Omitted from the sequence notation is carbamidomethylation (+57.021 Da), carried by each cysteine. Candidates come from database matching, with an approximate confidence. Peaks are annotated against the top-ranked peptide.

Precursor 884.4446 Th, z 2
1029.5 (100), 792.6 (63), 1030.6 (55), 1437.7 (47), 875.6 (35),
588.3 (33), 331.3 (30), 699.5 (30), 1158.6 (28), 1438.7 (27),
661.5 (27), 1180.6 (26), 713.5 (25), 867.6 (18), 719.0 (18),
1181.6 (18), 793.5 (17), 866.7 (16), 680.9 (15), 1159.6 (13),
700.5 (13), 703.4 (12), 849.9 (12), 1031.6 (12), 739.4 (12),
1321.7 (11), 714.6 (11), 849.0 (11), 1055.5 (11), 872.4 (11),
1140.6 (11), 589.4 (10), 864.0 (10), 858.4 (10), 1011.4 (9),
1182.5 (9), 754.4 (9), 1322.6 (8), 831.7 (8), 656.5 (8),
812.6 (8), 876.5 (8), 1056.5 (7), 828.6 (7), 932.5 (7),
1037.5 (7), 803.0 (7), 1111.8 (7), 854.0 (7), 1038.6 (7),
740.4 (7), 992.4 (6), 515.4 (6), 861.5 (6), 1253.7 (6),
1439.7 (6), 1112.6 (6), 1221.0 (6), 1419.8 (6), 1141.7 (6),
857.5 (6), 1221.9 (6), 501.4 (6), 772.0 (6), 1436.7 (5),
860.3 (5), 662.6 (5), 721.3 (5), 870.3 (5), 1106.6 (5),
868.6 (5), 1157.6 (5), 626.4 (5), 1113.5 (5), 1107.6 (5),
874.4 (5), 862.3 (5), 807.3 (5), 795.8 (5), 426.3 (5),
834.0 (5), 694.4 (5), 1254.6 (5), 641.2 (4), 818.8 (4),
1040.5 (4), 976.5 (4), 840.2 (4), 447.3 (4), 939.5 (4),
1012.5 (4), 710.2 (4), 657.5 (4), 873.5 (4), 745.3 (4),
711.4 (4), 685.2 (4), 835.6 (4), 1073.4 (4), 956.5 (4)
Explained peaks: 331.3 [y3 +PSK] | 501.4 [y5 +GL] | 588.3 [y6 +S] | 703.4 [y7 +D] | 932.5 [y9 +TK] | 1029.5 [y10 +P] | 1158.6 [y11 +E] | 1321.7 [y12 +Y] | 661.5 [y12^2+] | 1436.7 [y13 +D] | 719.0 [y13^2+] | 792.6 [y14^2+ +F] | 849.0 [y15^2+ +L] | 447.3 [b4] | 739.4 [b6 +YE] | 1180.6 [b10] | 1437.7 [b13 +SGL] | 426.3 [y4-H2O] | 1140.6 [y11-H2O] | 721.3 [b6-H2O] | 711.4 [a6] | 875.6 [parent-H2O^2+] | 589.4 [y6 iso1] | 740.4 [b6 iso1] | 1030.6 [y10 iso1] | 1159.6 [y11 iso1] | 1181.6 [b10 iso1] | 1322.6 [y12 iso1] | 1438.7 [b13 iso1]
Call: ALFDYEPTKDSGLPSK, probability 0.99
Explained intensity: 55%; Bond coverage: 11 of 15; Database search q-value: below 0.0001; Precursor neutral mass: 1766.875 Da

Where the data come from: The sample comes from Magallana gigas. Conditions of this sample: material: gill mitochondria; extract: phosphoprotein-enriched mitochondrial proteins. The protein sample was treated with trypsin for digestion. Fragment masses are of low resolution, good to about 0.5 m/z.